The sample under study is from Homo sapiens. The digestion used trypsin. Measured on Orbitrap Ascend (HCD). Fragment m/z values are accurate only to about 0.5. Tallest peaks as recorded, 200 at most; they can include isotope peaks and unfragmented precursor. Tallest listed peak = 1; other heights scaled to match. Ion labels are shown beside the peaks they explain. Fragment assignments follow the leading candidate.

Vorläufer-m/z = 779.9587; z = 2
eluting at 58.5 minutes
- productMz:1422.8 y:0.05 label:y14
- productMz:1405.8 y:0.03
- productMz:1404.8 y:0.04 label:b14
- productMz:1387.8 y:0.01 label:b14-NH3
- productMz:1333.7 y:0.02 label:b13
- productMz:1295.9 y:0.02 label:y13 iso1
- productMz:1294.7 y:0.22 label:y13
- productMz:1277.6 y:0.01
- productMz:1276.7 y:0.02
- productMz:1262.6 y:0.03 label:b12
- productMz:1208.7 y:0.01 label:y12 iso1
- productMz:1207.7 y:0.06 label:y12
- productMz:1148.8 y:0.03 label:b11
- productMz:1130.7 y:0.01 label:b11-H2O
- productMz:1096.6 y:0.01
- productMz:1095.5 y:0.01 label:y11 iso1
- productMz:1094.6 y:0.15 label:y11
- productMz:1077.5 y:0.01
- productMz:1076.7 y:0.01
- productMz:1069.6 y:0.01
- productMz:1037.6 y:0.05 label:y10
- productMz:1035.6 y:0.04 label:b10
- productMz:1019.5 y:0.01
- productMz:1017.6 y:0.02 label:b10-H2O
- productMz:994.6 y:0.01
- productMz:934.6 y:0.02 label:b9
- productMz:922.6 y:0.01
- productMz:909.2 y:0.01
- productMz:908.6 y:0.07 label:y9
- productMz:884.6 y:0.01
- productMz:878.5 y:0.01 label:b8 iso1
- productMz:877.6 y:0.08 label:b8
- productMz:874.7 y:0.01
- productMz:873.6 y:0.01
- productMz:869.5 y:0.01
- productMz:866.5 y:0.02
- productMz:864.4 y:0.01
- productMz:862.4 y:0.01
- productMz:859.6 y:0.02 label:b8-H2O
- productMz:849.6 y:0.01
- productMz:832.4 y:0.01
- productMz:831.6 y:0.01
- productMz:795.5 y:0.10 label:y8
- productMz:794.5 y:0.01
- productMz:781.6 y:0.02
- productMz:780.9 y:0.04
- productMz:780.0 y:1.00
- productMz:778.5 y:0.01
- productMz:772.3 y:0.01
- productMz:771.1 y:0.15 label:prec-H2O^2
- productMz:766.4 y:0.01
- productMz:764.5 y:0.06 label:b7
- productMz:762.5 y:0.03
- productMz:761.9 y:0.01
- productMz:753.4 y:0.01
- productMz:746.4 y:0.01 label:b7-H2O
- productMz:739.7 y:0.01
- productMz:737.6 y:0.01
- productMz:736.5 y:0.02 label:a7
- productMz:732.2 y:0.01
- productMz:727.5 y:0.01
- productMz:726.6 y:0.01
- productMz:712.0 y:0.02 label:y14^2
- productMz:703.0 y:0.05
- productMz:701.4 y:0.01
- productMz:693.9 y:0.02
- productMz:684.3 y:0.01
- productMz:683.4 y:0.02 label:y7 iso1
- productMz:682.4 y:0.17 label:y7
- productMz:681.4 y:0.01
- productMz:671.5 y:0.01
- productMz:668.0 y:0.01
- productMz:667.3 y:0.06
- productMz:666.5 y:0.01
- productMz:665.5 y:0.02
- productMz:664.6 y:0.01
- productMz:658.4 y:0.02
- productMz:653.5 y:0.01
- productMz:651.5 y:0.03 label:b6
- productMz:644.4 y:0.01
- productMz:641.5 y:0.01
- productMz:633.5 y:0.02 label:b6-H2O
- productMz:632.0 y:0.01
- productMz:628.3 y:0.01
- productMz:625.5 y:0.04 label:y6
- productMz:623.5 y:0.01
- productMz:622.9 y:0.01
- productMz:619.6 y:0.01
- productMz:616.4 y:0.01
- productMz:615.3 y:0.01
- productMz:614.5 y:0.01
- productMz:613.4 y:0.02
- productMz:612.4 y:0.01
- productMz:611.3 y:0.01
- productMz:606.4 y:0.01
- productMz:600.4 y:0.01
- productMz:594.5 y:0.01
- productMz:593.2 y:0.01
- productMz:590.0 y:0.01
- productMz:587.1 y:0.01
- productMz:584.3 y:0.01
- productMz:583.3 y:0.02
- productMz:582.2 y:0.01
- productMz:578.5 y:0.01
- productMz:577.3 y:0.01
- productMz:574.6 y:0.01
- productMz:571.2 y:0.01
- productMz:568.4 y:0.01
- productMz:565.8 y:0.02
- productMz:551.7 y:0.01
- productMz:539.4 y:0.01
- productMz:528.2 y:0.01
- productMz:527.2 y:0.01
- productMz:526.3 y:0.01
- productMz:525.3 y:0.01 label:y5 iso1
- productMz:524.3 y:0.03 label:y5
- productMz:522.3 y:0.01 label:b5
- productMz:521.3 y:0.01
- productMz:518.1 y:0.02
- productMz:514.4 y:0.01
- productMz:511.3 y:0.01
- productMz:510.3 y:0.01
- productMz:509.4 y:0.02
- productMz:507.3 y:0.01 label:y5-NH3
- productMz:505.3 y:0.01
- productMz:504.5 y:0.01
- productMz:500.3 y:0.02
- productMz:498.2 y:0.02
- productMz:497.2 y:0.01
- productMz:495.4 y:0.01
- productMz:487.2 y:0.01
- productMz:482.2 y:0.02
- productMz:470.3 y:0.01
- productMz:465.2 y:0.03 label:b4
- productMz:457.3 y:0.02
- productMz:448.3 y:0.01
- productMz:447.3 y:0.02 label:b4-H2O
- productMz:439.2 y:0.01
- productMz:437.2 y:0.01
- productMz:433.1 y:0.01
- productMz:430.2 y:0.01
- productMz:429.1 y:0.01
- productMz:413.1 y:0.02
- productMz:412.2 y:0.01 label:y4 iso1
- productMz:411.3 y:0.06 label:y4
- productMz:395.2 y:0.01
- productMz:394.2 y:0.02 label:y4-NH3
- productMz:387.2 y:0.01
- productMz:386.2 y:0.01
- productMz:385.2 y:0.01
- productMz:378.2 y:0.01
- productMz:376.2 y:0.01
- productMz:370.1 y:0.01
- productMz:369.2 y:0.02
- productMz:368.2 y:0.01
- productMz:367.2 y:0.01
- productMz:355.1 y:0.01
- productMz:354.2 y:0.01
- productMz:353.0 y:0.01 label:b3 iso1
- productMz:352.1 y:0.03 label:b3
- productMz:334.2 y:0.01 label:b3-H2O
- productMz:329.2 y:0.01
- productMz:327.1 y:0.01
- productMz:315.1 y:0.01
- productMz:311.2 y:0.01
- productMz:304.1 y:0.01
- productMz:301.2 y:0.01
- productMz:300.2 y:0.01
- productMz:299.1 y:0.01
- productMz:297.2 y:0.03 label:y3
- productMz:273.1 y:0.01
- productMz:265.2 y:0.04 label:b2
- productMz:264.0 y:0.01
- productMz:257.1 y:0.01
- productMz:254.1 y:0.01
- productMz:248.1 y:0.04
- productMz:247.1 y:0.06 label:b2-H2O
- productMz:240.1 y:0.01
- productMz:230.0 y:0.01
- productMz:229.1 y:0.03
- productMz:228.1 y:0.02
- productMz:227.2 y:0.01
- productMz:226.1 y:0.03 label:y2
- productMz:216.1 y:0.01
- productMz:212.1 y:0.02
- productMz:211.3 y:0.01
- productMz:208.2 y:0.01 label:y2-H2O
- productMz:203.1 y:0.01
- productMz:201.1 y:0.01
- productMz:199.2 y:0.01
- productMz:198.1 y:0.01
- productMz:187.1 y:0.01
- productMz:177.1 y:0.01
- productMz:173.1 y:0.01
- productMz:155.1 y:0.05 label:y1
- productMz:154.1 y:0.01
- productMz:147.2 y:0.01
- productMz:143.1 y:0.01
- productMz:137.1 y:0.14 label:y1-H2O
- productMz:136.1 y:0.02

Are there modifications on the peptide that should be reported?
Yes: a heavy SILAC label on K1 and a heavy SILAC label on K15.

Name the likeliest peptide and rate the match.
K[+8.0142]QSLGELIGTLNAAK[+8.0142]
Reliability: confident

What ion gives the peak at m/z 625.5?
The ion observed at m/z 625.5 is y6. It represents the last 6 residues (TLNAAK), charge 1+.

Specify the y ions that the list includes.
y1, y2, y3, y4, y5, y6, y7, y8, y9, y10, y11, y12, y13 and y14.

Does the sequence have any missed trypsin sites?
No.

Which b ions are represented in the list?
b2, b3, b4, b5, b6, b7, b8, b9, b10, b11, b12, b13 and b14.